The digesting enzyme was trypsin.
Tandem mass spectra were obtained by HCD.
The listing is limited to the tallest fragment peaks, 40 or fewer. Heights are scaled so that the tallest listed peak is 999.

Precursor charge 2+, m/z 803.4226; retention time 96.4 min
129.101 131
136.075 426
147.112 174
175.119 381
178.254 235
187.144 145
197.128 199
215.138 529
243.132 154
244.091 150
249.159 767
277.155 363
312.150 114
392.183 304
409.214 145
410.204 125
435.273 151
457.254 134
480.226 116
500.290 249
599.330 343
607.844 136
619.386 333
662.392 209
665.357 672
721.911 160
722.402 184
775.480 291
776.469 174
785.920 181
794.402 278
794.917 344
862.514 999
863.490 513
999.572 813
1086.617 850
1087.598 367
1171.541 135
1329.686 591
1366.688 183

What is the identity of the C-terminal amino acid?
R (arginine).

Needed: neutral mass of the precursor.
The m/z less the proton mass (1.00728), all multiplied by 2, is 1604.831 Da.

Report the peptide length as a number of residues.
13 residues.

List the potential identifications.
YIDQSHSLNLFLR [99%]

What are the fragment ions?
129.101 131 n/a
136.075 426 immonium Y
147.112 174 n/a
175.119 381 y1
178.254 235 n/a
187.144 145 n/a
197.128 199 n/a
215.138 529 n/a
243.132 154 n/a
244.091 150 int(DQ)
249.159 767 a2
277.155 363 b2
312.150 114 n/a
392.183 304 b3
409.214 145 n/a
410.204 125 n/a
435.273 151 y3
457.254 134 n/a
480.226 116 n/a
500.290 249 y8^2
599.330 343 y10-NH3^2
607.844 136 y10^2
619.386 333 n/a
662.392 209 y5
665.357 672 y11^2
721.911 160 n/a
722.402 184 n/a
775.480 291 y6
776.469 174 n/a
785.920 181 n/a
794.402 278 n/a
794.917 344 precursor-NH3^2
862.514 999 y7
863.490 513 n/a
999.572 813 y8
1086.617 850 y9
1087.598 367 n/a
1171.541 135 n/a
1329.686 591 y11
1366.688 183 n/a

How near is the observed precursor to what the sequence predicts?
The computed m/z is 803.4228; the error is therefore -0.3 ppm.

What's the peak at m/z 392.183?
m/z 392.183 = b3; the first 3 residues (YID), charge 1+.